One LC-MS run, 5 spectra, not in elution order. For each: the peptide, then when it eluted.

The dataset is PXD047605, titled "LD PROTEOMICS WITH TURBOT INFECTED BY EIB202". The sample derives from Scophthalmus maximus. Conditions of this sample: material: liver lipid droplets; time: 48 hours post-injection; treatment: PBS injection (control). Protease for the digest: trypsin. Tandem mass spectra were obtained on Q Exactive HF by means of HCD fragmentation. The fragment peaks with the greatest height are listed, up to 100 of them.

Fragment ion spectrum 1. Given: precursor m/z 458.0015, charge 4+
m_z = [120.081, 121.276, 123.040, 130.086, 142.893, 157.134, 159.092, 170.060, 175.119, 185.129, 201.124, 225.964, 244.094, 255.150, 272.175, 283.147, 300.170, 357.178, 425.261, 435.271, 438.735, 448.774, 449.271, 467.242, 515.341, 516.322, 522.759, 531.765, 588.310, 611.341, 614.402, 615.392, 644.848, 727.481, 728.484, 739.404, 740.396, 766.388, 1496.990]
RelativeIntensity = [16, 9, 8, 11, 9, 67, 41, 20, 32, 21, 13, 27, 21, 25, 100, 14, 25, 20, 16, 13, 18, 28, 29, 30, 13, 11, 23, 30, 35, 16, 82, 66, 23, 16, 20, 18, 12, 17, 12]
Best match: ALLDQLIEGHQWIHR [99%]
Peaks accounted for:
* 175.119 = y1
* 425.261 = y3
* 611.341 = y4
* 739.404 = y5
* 438.735 = y6^2
* 467.242 = y7^2
* 531.765 = y8^2
* 588.310 = y9^2
* 644.848 = y10^2
* 766.388 = y12^2
* 185.129 = b2
* 522.759 = y8-H2O^2
* 157.134 = a2
* 357.178 = internal LDQ
* 159.092 = immonium W
tR = 58.0 min

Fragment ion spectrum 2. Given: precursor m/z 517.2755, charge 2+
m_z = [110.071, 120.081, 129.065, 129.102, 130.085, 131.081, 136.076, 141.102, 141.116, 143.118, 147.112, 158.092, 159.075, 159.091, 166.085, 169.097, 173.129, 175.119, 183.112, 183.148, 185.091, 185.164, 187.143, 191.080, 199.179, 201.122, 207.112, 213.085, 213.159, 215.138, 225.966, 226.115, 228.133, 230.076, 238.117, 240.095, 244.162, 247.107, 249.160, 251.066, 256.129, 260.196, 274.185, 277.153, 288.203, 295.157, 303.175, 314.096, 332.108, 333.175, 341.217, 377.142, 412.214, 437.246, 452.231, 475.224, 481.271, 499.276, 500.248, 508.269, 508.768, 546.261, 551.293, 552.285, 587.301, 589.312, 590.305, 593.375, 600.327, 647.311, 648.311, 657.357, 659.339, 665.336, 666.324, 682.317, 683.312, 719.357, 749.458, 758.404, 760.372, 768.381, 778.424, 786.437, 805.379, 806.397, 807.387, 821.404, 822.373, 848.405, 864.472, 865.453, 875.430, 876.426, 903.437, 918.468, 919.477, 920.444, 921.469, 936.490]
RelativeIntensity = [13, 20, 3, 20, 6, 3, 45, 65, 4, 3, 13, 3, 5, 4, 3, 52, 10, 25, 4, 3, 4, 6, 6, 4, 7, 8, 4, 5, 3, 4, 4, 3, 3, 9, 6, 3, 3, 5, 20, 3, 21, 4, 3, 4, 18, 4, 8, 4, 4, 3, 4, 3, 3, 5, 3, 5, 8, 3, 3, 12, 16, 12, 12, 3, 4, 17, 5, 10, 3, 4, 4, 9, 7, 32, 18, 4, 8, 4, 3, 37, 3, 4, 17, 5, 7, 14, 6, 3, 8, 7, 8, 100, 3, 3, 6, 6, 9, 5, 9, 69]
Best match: PASLNNYVR [99%]
Peaks accounted for:
* 175.119 = y1
* 274.185 = y2
* 437.246 = y3
* 551.293 = y4
* 665.336 = y5
* 333.175 = y5^2
* 778.424 = y6
* 865.453 = y7
* 936.490 = y8
* 169.097 = b2
* 256.129 = b3
* 158.092 = y1-NH3
* 648.311 = y5-NH3
* 238.117 = b3-H2O
* 141.102 = a2
* 228.133 = a3
* 508.269 = p-H2O^2
* 131.081 = internal AS-CO
* 159.075 = internal AS
* 173.129 = internal SL-CO
* 183.112 = internal SL-H2O
* 201.122 = internal SL
* 136.076 = immonium Y
* 508.768 = p-H2O^2 13C
tR = 16.8 min

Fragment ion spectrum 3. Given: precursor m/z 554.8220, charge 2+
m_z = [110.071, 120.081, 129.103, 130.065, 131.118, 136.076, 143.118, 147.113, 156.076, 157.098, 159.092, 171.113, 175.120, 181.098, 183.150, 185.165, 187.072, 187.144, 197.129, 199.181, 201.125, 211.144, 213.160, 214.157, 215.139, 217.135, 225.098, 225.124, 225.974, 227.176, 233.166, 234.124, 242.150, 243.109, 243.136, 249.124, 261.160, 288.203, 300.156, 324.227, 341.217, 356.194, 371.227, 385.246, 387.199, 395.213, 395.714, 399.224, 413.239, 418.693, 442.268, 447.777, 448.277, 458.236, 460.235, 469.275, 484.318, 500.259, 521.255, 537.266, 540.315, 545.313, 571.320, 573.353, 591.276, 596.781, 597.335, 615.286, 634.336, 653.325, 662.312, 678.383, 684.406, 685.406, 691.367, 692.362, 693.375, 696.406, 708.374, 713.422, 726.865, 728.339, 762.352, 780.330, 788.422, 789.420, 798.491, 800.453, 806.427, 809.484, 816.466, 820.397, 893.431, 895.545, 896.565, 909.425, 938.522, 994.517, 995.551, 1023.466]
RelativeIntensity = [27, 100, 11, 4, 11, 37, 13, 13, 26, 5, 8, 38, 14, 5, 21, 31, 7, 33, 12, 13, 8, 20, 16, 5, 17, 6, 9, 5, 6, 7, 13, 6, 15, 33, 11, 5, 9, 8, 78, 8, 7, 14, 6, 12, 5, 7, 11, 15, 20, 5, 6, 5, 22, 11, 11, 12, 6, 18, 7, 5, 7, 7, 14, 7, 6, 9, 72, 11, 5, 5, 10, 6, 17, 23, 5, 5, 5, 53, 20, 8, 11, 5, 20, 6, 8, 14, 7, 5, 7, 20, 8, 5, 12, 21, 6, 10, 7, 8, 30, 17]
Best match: IGELVGALLSH [99%]
Peaks accounted for:
* 156.076 = y1
* 243.109 = y2
* 356.194 = y3
* 469.275 = y4
* 540.315 = y5
* 597.335 = y6
* 696.406 = y7
* 809.484 = y8
* 938.522 = y9
* 995.551 = y10
* 171.113 = b2
* 300.156 = b3
* 413.239 = b4
* 225.098 = y2-H2O
* 678.383 = y7-H2O
* 143.118 = a2
* 385.246 = a4
* 242.150 = internal GAL
* 341.217 = internal LVGA
* 399.224 = internal GELV
* 110.071 = immonium H
tR = 59.3 min

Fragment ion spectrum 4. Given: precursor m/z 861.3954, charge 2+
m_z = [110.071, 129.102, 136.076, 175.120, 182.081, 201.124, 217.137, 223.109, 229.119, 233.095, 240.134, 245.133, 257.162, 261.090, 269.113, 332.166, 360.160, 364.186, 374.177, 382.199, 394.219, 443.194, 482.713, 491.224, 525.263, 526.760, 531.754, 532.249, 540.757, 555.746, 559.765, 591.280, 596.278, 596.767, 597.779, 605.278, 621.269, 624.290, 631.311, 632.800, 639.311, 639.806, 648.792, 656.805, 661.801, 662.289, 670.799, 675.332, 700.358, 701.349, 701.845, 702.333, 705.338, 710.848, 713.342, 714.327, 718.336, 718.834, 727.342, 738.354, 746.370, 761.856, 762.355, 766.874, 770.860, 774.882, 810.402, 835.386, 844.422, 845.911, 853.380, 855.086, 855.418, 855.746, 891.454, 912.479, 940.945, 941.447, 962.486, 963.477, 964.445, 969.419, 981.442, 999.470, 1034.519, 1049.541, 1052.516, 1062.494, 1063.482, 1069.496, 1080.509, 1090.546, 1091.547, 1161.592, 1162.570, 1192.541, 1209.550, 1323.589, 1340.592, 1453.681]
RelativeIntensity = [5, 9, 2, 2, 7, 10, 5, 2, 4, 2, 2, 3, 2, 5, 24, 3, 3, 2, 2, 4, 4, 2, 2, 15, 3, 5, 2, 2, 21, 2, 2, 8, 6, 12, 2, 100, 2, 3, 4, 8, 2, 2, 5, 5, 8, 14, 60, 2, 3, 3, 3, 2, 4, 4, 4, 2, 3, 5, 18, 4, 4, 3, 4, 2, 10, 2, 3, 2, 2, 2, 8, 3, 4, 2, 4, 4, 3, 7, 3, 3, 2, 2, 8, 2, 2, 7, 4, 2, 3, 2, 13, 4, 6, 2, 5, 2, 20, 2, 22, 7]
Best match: KQHNTEDQVEMISY [99%]
Peaks accounted for:
* 182.081 = y1
* 269.113 = y2
* 382.199 = y3
* 257.162 = b2
* 394.219 = b3
* 738.354 = b6
* 853.380 = b7
* 981.442 = b8
* 491.224 = b8^2
* 1080.509 = b9
* 540.757 = b9^2
* 1209.550 = b10
* 605.278 = b10^2
* 1340.592 = b11
* 670.799 = b11^2
* 1453.681 = b12
* 727.342 = b12^2
* 770.860 = b13^2
* 364.186 = y3-H2O
* 240.134 = b2-NH3
* 482.713 = b8-NH3^2
* 1062.494 = b9-H2O
* 1063.482 = b9-NH3
* 531.754 = b9-H2O^2
* 532.249 = b9-NH3^2
* 596.278 = b10-H2O^2
* 596.767 = b10-NH3^2
* 661.801 = b11-H2O^2
* 662.289 = b11-NH3^2
* 718.336 = b12-H2O^2
* 718.834 = b12-NH3^2
* 761.856 = b13-H2O^2
* 1052.516 = a9
* 201.124 = internal IS
* 217.137 = internal MI-CO
* 229.119 = internal VE
* 233.095 = internal EM-CO
* 245.133 = internal MI
* 261.090 = internal EM
* 332.166 = internal MIS
* 360.160 = internal VEM
* 374.177 = internal EMI
* 110.071 = immonium H
* 136.076 = immonium Y
* 762.355 = b13-H2O^2 13C
tR = 21.3 min

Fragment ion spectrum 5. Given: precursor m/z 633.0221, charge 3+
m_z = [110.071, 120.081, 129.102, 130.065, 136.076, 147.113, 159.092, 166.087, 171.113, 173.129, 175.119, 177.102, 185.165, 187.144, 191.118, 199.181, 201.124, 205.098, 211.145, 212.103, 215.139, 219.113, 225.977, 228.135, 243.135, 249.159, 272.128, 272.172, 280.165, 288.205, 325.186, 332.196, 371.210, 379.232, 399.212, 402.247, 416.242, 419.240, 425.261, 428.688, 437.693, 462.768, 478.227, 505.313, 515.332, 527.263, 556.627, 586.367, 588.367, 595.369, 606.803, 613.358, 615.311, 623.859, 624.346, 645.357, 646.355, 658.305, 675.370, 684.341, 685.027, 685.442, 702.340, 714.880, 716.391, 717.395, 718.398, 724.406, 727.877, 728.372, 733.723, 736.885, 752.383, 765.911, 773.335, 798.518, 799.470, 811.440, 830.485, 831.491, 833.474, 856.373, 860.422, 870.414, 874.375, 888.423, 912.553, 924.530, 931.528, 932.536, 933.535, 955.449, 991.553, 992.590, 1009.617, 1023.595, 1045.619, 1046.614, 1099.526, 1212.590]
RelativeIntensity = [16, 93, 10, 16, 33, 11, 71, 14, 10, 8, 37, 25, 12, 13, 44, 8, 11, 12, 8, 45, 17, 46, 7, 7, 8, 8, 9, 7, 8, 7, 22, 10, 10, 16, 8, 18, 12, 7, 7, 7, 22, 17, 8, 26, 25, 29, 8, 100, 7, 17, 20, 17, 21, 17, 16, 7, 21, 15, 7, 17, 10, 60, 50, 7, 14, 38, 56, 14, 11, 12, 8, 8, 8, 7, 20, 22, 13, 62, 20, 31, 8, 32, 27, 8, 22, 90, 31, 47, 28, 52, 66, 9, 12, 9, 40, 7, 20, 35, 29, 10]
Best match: REDLTSWPNLVALLNR [90%]
Peaks accounted for:
* 175.119 = y1
* 402.247 = y3
* 515.332 = y4
* 586.367 = y5
* 685.442 = y6
* 798.518 = y7
* 912.553 = y8
* 1009.617 = y9
* 505.313 = y9^2
* 615.311 = b5
* 702.340 = b6
* 888.423 = b7
* 1099.526 = b9
* 1212.590 = b10
* 606.803 = b10^2
* 992.590 = y9-NH3
* 684.341 = b6-H2O
* 870.414 = b7-H2O
* 860.422 = a7
* 325.186 = internal PNL
* 159.092 = immonium W
tR = 75.9 min